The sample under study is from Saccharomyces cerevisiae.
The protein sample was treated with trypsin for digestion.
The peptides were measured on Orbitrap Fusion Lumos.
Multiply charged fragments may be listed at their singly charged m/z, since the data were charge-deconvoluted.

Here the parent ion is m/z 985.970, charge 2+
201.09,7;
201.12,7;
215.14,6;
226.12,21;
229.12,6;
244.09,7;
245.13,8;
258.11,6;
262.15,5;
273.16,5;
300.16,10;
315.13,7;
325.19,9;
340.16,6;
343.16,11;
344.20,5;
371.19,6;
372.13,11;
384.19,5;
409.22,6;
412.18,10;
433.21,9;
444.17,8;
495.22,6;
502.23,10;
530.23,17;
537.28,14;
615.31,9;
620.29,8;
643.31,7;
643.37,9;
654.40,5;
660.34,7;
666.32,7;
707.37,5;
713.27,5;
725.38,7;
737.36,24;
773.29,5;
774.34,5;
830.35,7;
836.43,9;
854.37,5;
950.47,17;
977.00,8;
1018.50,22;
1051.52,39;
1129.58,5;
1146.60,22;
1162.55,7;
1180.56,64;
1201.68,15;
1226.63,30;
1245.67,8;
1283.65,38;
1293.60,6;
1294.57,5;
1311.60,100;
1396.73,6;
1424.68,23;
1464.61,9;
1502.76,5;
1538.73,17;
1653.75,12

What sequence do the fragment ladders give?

The neutral mass of the precursor (m/z 985.970, 2+) is 1969.925 Da.

y series, C-terminal residue first, counted from water plus a proton (19.018):
y2 262.15: +243.13 = a gap that fits D + K, or R + S (order open)
y3 409.22: +147.07 = F
y4 537.28: +128.06 = Q
y5 666.32: +129.04 = E
y6 737.36: +71.04 = A
y7 836.43: +99.07 = V
y8 950.47: +114.04 = N
y9 1051.52: +101.05 = T
y10 1180.56: +129.04 = E
y11 1311.60: +131.04 = M
y12 1424.68: +113.08 = L/I
y13 1538.73: +114.05 = N
y14 1653.75: +115.02 = D
From the last y ion to the intact peptide (MH+): 317.18 = a gap, not read here

The b ladder begins at 1.007 (a proton) and is read from the N-terminus:
b 433.21: +432.20 = a gap, not read here
b 660.34: +227.13 = a gap that fits A + R, or L/I + N, or Q + V (order open)

Together the steps give <317.18>DNLMETNVAEQF<243.13>, with each open stretch written as its mass. Read L as L or I.

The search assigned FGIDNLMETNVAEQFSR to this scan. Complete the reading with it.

FGI accounts for the 317.18 gap (calc. 317.174).
SR accounts for the 243.13 gap (calc. 243.133).
The peptide's calculated mass is 1969.920 Da.

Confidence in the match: almost certain
Marked peaks:
201.09: int. AE
201.12: int. ID-CO
229.12: int. ID
258.11: int. EQ
262.15: y2
300.16: int. VAE
343.16: int. IDN
409.22: y3
433.21: b4
530.23: b5-NH3
537.28: y4
643.31: b6-NH3
660.34: b6
666.32: y5
737.36: y6
774.34: b7-NH3
836.43: y7
950.47: y8
1051.52: y9
1162.55: y10-H2O
1180.56: y10
1293.60: y11-H2O
1294.57: y11-NH3
1311.60: y11
1424.68: y12
1538.73: y13
1653.75: y14